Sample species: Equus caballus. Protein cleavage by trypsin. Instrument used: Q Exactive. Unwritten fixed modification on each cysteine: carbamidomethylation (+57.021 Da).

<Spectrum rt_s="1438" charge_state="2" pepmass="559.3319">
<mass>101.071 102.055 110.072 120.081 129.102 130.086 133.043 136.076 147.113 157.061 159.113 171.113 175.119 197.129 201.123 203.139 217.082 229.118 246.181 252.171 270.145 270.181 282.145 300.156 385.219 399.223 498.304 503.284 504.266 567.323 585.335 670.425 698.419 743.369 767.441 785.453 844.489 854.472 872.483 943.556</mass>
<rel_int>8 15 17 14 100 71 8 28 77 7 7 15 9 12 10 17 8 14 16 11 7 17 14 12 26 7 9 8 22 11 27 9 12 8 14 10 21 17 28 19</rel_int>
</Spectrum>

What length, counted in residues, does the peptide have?
Its length is 10 residues.

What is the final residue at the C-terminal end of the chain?
K, lysine.

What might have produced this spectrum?
1. RIDISLSSVK (0.99)

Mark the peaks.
[(147.113, "y1 +K"), (246.181, "y2 +V"), (385.219, "b3 +RID"), (498.304, "b4 +I"), (585.335, "b5 +S"), (698.419, "b6 +L"), (785.453, "b7 +S"), (872.483, "b8 +S"), (129.102, "y1-H2O"), (130.086, "y1-NH3"), (567.323, "b5-H2O"), (767.441, "b7-H2O"), (854.472, "b8-H2O"), (670.425, "a6"), (844.489, "a8"), (201.123, "int IS"), (229.118, "int ID")]

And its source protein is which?
Galectin-3-binding protein (LGALS3BP, A0A3Q2I8H8), residues 216 to 225.

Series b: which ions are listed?
b3, b4, b5, b6, b7 and b8.